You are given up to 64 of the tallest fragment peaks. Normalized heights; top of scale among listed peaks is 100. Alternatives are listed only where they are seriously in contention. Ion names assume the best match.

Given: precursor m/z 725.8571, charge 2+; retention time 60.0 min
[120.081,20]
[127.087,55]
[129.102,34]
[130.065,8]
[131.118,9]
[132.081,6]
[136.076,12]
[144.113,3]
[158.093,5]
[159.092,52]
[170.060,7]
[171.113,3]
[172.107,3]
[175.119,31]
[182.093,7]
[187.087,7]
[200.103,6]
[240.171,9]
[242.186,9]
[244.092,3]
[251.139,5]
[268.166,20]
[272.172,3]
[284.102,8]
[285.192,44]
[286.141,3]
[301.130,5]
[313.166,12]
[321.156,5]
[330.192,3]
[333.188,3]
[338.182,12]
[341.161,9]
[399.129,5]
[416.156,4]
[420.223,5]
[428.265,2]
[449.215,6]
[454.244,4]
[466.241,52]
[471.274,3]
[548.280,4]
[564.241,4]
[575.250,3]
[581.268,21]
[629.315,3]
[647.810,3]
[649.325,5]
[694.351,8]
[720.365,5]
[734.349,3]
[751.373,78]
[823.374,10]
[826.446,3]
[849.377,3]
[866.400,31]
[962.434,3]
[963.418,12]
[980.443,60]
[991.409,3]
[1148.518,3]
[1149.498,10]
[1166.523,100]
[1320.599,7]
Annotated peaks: y1 at 175.119 | y2 at 338.182 | y3 at 466.241 | y4 at 581.268 | y5 at 694.351 | y6 at 751.373 | y7 at 866.400 | y8 at 980.443 | y9 at 1166.523 | b2 at 285.192 | b3 at 471.274 | y1-NH3 at 158.093 | y2-NH3 at 321.156 | y3-NH3 at 449.215 | y4-NH3 at 564.241 | y6-NH3 at 734.349 | y7-NH3 at 849.377 | y8-H2O at 962.434 | y8-NH3 at 963.418 | y9-H2O at 1148.518 | y9-NH3 at 1149.498 | y9-NH3^2+ at 575.250 | y10-NH3 at 1320.599 | b2-NH3 at 268.166 | b3-NH3 at 454.244 | int(GL) at 171.113 | int(DQ) at 244.092 | int(DGL) at 286.141 | int(WN) at 301.130 | int(WND) at 416.156 | immonium Y at 136.076 | immonium W at 159.092
Putative peptide: IK(+43.01)WNDGLDQYR
Estimated probability: 85%
Other candidates: (+43.01)-IKWNDGLDQYR 5%
PTMs: carbamylation on K2; Elemental formula: C64H95N19O20; Theoretical neutral mass: 1449.7001 Da; Precursor mass error: -0.3 ppm; Intensity explained: 69%; Bond coverage: 9 of 10; Protein: Bifunctional 3'-phosphoadenosine 5'-phosphosulfate synthase (PTSG_04127, F2U6N6); Taxon: Salpingoeca rosetta; Precursor neutral mass: 1449.700 Da

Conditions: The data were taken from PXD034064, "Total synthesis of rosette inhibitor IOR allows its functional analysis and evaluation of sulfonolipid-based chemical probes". Protease: trypsin.